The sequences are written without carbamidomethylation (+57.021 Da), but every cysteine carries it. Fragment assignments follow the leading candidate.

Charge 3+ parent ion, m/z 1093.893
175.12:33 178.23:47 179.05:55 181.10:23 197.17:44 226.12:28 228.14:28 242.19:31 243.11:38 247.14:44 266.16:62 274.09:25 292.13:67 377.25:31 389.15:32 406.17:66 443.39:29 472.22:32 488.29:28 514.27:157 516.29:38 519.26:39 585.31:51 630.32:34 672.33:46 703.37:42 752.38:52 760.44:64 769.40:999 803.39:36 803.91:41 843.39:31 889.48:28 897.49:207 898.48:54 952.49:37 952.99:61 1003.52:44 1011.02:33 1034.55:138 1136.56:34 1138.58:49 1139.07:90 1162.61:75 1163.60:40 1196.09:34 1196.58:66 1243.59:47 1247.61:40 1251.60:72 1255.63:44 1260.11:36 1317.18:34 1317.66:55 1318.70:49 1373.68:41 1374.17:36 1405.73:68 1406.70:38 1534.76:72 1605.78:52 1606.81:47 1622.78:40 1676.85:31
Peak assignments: 175.12 -> y1, 514.27 -> y5, 585.31 -> y6, 672.33 -> y7, 769.40 -> y8, 897.49 -> y9, 1034.55 -> y10, 1162.61 -> y11, 1318.70 -> y13, 1405.73 -> y14, 703.37 -> y14^2, 1534.76 -> y15, 1605.78 -> y16, 803.39 -> y16^2, 1676.85 -> y17, 952.49 -> y19^2, 1138.58 -> y23^2, 1196.09 -> y24^2, 1260.11 -> y25^2, 1373.68 -> y27^2, 242.19 -> b2, 760.44 -> b6, 1003.52 -> b8, 1255.63 -> b23^2, 752.38 -> y8-NH3, 1251.60 -> y25-NH3^2, 516.29 -> b4-NH3, 630.32 -> b5-NH3, 377.25 -> a3, 226.12 -> int PQ, 228.14 -> int NI, 243.11 -> int QN, 266.16 -> int HK, 292.13 -> int YQ, 406.17 -> int YQN, 519.26 -> int IYQN, 952.99 -> y19^2 M+1, 1139.07 -> y23^2 M+1
Candidate sequences:
1. KIYQNIQDGSLDLNAAESGVQHKPSAPQGGR as its M+1 isotope [very likely]
Formula: C139H224N44O48 | Order not shown by the fragments: K1-I2, Y3-Q4, N5-I6, G9-D12, L13-N14, G19-V20, P27-G30

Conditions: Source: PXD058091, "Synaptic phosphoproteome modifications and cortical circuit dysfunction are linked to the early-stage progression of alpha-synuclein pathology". The sample was taken from Mus musculus. Cleavage enzyme: trypsin. The spectra come from Orbitrap Fusion Lumos, and fragmentation was by HCD.